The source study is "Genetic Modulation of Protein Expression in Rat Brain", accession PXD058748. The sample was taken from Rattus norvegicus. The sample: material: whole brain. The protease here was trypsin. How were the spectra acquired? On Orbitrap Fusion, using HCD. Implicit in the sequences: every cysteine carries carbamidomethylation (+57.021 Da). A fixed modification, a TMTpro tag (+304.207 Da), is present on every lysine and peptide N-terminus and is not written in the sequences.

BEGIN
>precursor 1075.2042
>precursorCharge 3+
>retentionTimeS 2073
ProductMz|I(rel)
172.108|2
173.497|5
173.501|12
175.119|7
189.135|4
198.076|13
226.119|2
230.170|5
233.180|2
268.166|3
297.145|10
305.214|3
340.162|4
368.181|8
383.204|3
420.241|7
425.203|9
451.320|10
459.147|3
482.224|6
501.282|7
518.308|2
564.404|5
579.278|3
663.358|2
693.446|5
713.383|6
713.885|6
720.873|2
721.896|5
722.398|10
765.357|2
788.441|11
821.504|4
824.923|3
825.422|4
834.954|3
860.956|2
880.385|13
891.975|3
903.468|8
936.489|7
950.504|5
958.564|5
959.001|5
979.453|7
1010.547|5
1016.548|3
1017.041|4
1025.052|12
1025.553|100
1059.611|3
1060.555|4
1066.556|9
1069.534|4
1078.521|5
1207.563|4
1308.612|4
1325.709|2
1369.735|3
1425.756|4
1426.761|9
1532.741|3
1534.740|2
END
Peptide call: DSEEDVVETPAVAHDEHTHQEIK
Estimated confidence: 0.99
Mods: only the fixed ones; Monoisotopic mass: 3222.5926 Da; Precursor error: -0.6 ppm; Explained intensity: 23%; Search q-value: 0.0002; Measured neutral mass: 3222.591 Da
Matched peaks: {"268.17": "internal-PAV", "305.21": "tag ion", "420.24": "b1+", "451.32": "y1+", "564.40": "y2+", "663.36": "y8++", "693.45": "y3+", "720.87": "y9++", "765.36": "b4+", "821.50": "y4+", "824.92": "y11++", "825.42": "y11++ iso1", "880.39": "b5+", "958.56": "y5+", "979.45": "b6+", "1059.61": "y6+", "1069.53": "precursor-NH3+++", "1078.52": "b7+", "1207.56": "b8+", "1308.61": "b9+", "1325.71": "y8+"}